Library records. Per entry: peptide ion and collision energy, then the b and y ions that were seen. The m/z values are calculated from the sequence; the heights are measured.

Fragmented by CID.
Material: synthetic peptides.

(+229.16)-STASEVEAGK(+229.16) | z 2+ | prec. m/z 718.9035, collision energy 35
- 317.202/21 "b1+"
- 366.726/6 "y5++"
- 376.276/21 "y1+"
- 418.250/29 "b2+"
- 433.297/50 "y2+"
- 474.764/1 "y7++"
- 489.287/32 "b3+"
- 504.334/100 "y3+"
- 560.806/2 "y9++"
- 576.319/25 "b4+"
- 633.377/76 "y4+"
- 732.445/60 "y5+"
- 804.430/52 "b6+"
- 861.488/25 "y6+"
- 933.473/79 "b7+"
- 948.520/49 "y7+"
- 1004.510/32 "b8+"
- 1019.557/28 "y8+"
- 1061.531/13 "b9+"
- 1120.605/24 "y9+"

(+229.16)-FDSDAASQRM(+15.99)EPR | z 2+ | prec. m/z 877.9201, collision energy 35
- 272.172/30 "y2+"
- 377.239/3 "b1+"
- 492.266/39 "b2+"
- 531.261/13 "y9++"
- 548.250/3 "y4+"
- 579.298/3 "b3+"
- 604.299/2 "b9++"
- 632.291/36 "y11++"
- 677.817/2 "b10++"
- 689.804/3 "y12++"
- 694.325/100 "b4+"
- 742.338/3 "b11++"
- 765.362/3 "b5+"
- 790.864/11 "b12++"
- 832.409/5 "y6+"
- 919.441/2 "y7+"
- 923.431/3 "b7+"
- 1051.489/2 "b8+"
- 1061.516/54 "y9+"
- 1207.590/5 "b9+"
- 1263.575/13 "y11+"
- 1483.668/36 "b11+"

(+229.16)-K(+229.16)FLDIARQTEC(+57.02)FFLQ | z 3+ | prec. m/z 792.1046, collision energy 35
- 424.294/2 "b3++"
- 481.807/21 "b4++"
- 538.349/2 "b5++"
- 554.297/3 "y4+"
- 715.948/2 "b8++"
- 734.497/10 "b2+"
- 766.472/5 "b9++"
- 830.993/12 "b10++"
- 911.008/12 "b11++"
- 944.418/3 "y7+"
- 962.608/3 "b4+"
- 984.542/57 "b12++"
- 1058.077/100 "b13++"
- 1114.619/38 "b14++"

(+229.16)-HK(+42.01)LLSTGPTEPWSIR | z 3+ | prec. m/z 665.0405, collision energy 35
- 269.171/20 "b2++"
- 288.203/5 "y2+"
- 325.713/77 "b3++"
- 329.687/14 "y5++"
- 367.229/21 "b1+"
- 375.235/12 "y3+"
- 382.255/77 "b4++"
- 394.208/2 "y6++"
- 425.771/24 "b5++"
- 444.732/4 "y7++"
- 476.295/15 "b6++"
- 493.259/100 "y8++"
- 504.806/64 "b7++"
- 521.769/41 "y9++"
- 537.335/44 "b2+"
- 553.332/9 "b8++"
- 561.314/8 "y4+"
- 572.293/29 "y10++"
- 603.856/24 "b9++"
- 615.809/28 "y11++"
- 650.419/77 "b3+"
- 658.367/71 "y5+"
- 668.377/1 "b10++"
- 672.351/2 "y12++"
- 716.904/6 "b11++"
- 728.893/7 "y13++"
- 763.503/70 "b4+"
- 787.410/23 "y6+"
- 809.943/13 "b12++"
- 813.946/4 "y14++"
- 850.535/30 "b5+"
- 853.459/4 "b13++"
- 888.457/21 "y7+"
- 910.001/16 "b14++"
- 951.582/19 "b6+"
- 985.510/99 "y8+"
- 1008.604/38 "b7+"
- 1042.532/48 "y9+"
- 1143.579/13 "y10+"
- 1230.611/12 "y11+"
- 1335.747/4 "b10+"
- 1343.695/2 "y12+"

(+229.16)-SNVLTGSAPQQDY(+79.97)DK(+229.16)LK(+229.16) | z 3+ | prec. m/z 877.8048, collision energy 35
- 317.202/1 "b1+"
- 376.276/15 "y1+"
- 423.812/47 "y3++"
- 431.245/5 "b2+"
- 481.326/1 "y4++"
- 489.360/4 "y2+"
- 530.314/9 "b3+"
- 602.841/23 "y5++"
- 643.398/17 "b4+"
- 660.354/7 "y6++"
- 724.384/2 "y7++"
- 744.445/10 "b5+"
- 788.413/19 "y8++"
- 801.467/8 "b6+"
- 836.939/71 "y9++"
- 846.618/100 "y3+"
- 888.499/10 "b7+"
- 915.974/7 "y11++"
- 944.484/11 "y12++"
- 959.536/27 "b8+"
- 961.645/7 "y4+"
- 995.008/11 "y13++"
- 1051.550/12 "y14++"
- 1072.027/5 "b15++"
- 1128.569/12 "b16++"
- 1158.106/4 "y16++"
- 1184.647/5 "b10+"
- 1204.674/7 "y5+"
- 1312.706/1 "b11+"
- 1319.701/2 "y6+"
- 1427.733/11 "b12+"
- 1672.871/1 "y9+"
- 1785.789/7 "b14+"

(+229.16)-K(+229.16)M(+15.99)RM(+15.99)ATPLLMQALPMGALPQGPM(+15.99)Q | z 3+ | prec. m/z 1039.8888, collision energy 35
- 391.165/2 "y3+"
- 448.186/4 "y4+"
- 673.297/28 "y6+"
- 710.414/2 "b8++"
- 766.956/2 "b9++"
- 786.381/4 "y7+"
- 832.477/3 "b10++"
- 896.506/5 "b11++"
- 914.440/1 "y9+"
- 932.025/9 "b12++"
- 988.567/29 "b13++"
- 1102.613/6 "b15++"
- 1131.124/3 "b16++"
- 1142.533/17 "y11+"
- 1166.643/21 "b17++"
- 1192.601/1 "y22++"
- 1209.685/3 "b6+"
- 1223.185/100 "b18++"
- 1255.617/1 "y12+"
- 1271.711/1 "b19++"
- 1326.654/1 "y13+"
- 1335.740/19 "b20++"
- 1364.251/11 "b21++"
- 1486.295/1 "b23++"